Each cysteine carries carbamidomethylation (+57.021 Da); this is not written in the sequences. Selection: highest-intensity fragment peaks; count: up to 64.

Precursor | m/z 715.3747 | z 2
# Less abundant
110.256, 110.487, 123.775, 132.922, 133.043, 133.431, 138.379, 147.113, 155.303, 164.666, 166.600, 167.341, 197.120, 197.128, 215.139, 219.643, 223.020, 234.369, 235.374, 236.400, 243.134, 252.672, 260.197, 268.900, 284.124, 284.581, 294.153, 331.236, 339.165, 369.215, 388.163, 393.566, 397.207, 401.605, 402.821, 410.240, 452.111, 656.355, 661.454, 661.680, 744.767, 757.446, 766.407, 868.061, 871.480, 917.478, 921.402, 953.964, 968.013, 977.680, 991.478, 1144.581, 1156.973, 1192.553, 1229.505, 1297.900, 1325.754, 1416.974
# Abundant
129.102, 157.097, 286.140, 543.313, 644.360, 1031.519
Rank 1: (+43.01)-LEICNLTPDALK (0.99)
Elemental formula: C61H104N16O21S | Intensity explained: 53% | Backbone bonds with an ion: 10 of 11 | Source protein: Calpain-1 catalytic subunit (CAPN1, P07384) | Location: 348-359 | Precursor neutral mass: 1428.735 Da | Residues the ladder does not order: P8-D9
Matched peaks: 543.313 [y5], 157.097 [b1], 129.102 [a1], 286.140 [b2], 1031.519 [y9], 644.360 [y6], 331.236 [y3], 215.139 [LT internal], 243.134 [EI internal], 284.124 [PDA internal], 147.113 [y1], 197.128 [LT-H2O internal], 388.163 [ICN internal], 871.480 [y8], 757.446 [y7], 133.043 [imm C(cam)], 260.197 [y2], 397.207 [PDAL internal]

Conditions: The sample was obtained from Homo sapiens. Sample details: clinical group: histologically normal; time: adult; material: esophagus; extract: basic reversed-phase peptide fractionation; method: basic reversed-phase fractionation, LTQ Orbitrap Velos; fraction: 19. enzyme=trypsin. Frag. method: HCD.